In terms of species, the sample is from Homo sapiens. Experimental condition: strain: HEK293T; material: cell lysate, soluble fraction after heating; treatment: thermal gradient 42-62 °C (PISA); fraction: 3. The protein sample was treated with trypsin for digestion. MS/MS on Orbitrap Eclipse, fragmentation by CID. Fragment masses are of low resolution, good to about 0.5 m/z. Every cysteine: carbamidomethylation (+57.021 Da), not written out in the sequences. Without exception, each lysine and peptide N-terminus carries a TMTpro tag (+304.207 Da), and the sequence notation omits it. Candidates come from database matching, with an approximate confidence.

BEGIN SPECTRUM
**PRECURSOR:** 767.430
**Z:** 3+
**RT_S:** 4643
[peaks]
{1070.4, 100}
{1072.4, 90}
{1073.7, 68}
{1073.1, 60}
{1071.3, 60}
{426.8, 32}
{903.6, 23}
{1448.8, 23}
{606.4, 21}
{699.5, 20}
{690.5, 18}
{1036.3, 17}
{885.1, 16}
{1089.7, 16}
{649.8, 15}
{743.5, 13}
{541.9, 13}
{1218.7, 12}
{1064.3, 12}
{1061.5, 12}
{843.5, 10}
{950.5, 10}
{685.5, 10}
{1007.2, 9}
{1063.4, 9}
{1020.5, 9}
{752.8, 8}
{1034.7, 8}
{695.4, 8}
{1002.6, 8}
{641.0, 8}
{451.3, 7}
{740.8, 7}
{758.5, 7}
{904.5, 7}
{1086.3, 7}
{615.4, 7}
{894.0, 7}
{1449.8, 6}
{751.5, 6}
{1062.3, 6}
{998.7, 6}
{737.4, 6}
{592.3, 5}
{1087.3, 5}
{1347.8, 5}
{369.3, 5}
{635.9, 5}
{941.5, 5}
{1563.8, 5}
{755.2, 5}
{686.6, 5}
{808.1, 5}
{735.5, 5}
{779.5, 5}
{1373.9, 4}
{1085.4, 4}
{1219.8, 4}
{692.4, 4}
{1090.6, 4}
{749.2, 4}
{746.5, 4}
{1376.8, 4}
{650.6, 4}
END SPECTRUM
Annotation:
| m/z | ion |
|---|---|
| 615.4 | y5 |
| 743.5 | y7 |
| 903.6 | y8 |
| 1002.6 | y9 |
| 1089.7 | y10 |
| 1218.7 | y11 |
| 1347.8 | y12 |
| 1448.8 | y13 |
| 1563.8 | y14 |
| 369.3 | b1^2+ |
| 426.8 | b2^2+ |
| 541.9 | b4^2+ |
| 606.4 | b5^2+ |
| 649.8 | b6^2+ |
| 699.5 | b7^2+ |
| 779.5 | b8^2+ |
| 808.1 | b9^2+ |
| 843.5 | b10^2+ |
| 894.0 | b11^2+ |
| 950.5 | b12^2+ |
| 1007.2 | b13^2+ |
| 690.5 | b7-H2O^2+ |
| 885.1 | b11-H2O^2+ |
| 941.5 | b12-H2O^2+ |
| 904.5 | y8 M+1 |
| 1090.6 | y10 M+1 |
| 1219.8 | y11 M+1 |
| 1449.8 | y13 M+1 |
Assignment: KDTEESVCGATLLLR [99%]
Mods: only the fixed ones | Monoisotopic mass: 2299.2703 Da | Share of listed intensity explained: 36% | Bond coverage: 13 of 14 | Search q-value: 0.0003 | Protein: Zinc finger ZZ-type and EF-hand domain-containing protein 1 (ZZEF1, O43149) | Taxon: Homo sapiens | Measured neutral mass: 2299.268 Da | Stretches of unproven order: L14-R15